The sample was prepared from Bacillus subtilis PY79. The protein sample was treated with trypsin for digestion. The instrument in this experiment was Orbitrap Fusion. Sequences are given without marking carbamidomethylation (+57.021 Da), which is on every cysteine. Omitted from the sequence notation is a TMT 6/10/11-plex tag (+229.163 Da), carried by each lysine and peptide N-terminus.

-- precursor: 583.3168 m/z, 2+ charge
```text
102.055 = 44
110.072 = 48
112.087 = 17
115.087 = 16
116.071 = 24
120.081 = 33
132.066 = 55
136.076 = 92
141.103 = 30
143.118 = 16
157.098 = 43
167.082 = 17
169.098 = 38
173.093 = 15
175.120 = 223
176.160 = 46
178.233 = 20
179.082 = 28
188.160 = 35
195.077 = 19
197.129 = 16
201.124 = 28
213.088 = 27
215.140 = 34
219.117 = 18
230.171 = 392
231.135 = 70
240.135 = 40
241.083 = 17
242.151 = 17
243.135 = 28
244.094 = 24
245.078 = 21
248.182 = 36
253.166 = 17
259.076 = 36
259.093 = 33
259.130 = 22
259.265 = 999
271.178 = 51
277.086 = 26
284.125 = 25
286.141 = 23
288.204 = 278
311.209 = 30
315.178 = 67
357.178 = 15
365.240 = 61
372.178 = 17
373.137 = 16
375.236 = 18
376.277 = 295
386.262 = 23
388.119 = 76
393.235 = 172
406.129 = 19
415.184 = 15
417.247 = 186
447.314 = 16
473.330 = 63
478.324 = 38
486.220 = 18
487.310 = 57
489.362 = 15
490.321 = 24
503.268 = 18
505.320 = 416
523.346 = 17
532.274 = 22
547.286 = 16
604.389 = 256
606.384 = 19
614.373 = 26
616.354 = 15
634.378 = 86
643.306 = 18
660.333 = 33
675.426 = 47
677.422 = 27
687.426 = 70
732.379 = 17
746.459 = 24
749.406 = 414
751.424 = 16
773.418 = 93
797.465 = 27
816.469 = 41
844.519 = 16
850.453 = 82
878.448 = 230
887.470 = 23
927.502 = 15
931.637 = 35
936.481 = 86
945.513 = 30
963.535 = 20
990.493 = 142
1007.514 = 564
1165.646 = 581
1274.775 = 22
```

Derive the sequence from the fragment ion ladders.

The precursor m/z of 583.3168 at charge 2+ translates to a neutral mass of 1164.619 Da.

y ladder, read from the C-terminal end, beginning with water plus a proton (19.018):
y1 175.120: +156.102 = R
y2 288.204: +113.084 = L/I
y3 417.247: +129.043 = E
y4 532.274: +115.027 = D
y5 660.333: +128.059 = Q
y6 773.418: +113.085 = L/I
Taking the last y ion from MH+ leaves 392.21 = Y with the terminal +229.16

The b ions, taken from the N-terminus, build up from a proton (1.007):
b1 393.235: +392.228 = Y with the terminal +229.16
b3 634.378: +241.143 = perhaps L/I + Q (order unknown)
b4 749.406: +115.028 = D
b5 878.448: +129.042 = E
MH+ less water exceeds the last b ion by 269.17, corresponding to perhaps L/I + R (order unknown)

So the match is YIQDELR, and its mass works out to 1164.634 Da. The ladders do not distinguish L from I.

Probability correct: 0.90
Explained peaks:
102.055: imm. E
112.087: imm. R-NH3
136.076: imm. Y
175.120: y1
230.171: whole tag
271.178: y2-NH3
288.204: y2
357.178: internal IQD
365.240: a1
373.137: internal QDE
393.235: b1
417.247: y3
478.324: a2
486.220: internal IQDE
532.274: y4
606.384: a3
634.378: b3
643.306: y5-NH3
660.333: y5
732.379: b4-NH3
749.406: b4
773.418: y6
850.453: a5
878.448: b5
1165.646: precursor